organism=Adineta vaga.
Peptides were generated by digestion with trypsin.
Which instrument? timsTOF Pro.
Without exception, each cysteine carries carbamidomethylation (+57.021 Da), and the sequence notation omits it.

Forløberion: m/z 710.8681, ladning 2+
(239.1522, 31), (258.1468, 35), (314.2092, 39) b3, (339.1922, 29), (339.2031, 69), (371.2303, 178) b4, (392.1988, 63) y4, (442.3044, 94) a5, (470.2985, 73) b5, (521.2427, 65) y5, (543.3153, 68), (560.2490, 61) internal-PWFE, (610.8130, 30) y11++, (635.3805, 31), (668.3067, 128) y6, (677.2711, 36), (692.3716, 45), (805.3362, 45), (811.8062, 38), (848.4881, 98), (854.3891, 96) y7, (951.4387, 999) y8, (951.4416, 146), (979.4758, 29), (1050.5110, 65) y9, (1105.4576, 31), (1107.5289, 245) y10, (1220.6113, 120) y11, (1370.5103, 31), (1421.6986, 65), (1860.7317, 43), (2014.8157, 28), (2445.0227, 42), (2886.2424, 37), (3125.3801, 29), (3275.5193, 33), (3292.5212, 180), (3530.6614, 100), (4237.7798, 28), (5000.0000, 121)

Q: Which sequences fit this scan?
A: {"SILGVPWFEMGGK": 0.99}

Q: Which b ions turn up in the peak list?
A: b3, b4 and b5.

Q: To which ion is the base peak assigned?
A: The annotation at m/z 951.4387 is y8, which stands for the last 8 residues (PWFEMGGK), charge 1+.

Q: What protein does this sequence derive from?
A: Oxysterol-binding protein (EDS130_LOCUS18682, A0A814GSX7, Adineta ricciae), residues 569 to 581; number of other genes with the same peptide: 14.

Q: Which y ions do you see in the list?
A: y4, y5, y6, y7, y8, y9, y10 and y11.